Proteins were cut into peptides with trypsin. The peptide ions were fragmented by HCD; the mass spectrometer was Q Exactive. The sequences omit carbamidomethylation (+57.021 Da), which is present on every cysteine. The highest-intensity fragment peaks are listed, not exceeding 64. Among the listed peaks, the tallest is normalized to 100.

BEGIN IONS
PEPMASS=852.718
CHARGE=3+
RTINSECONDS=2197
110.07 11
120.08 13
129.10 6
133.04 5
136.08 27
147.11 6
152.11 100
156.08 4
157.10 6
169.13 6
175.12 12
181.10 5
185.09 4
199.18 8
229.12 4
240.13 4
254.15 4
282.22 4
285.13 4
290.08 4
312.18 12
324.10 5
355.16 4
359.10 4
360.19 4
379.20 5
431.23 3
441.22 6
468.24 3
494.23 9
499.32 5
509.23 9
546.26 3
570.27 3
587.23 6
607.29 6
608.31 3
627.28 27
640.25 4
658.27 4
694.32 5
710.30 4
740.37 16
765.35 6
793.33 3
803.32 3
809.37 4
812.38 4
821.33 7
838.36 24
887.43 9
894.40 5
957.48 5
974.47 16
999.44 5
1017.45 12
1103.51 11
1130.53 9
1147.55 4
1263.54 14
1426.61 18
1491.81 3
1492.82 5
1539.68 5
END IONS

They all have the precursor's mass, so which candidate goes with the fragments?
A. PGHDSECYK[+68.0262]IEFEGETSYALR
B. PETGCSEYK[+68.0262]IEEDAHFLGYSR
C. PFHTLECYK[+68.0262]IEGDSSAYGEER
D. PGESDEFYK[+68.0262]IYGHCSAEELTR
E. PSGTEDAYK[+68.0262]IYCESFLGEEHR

It is E, PSGTEDAYK[+68.0262]IYCESFLGEEHR. b and y ions matched in the spectrum: 2 for A, 1 for B, 1 for C, 1 for D and 18 for E.

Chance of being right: 0.90
Marked peaks: 175.12 y1, 312.18 y2, 441.22 y3, 627.28 y5, 740.37 y6, 887.43 y7, 974.47 y8, 1103.51 y9, 1263.54 y10, 1426.61 y11, 1539.68 y12, 185.09 b2, 587.23 b6, 658.27 b7, 821.33 b8, 1017.45 b9, 509.23 b9^2, 1130.53 b10, 640.25 b7-18, 803.32 b8-18, 999.44 b9-18, 157.10 a2, 793.33 a8, 290.08 int CE, 324.10 int YC, 360.19 int YK[+68.0262], 431.23 int AYK[+68.0262], 546.26 int DAYK[+68.0262], 110.07 Imm-H, 120.08 Imm-F, 133.04 Imm-C(cam), 136.08 Imm-Y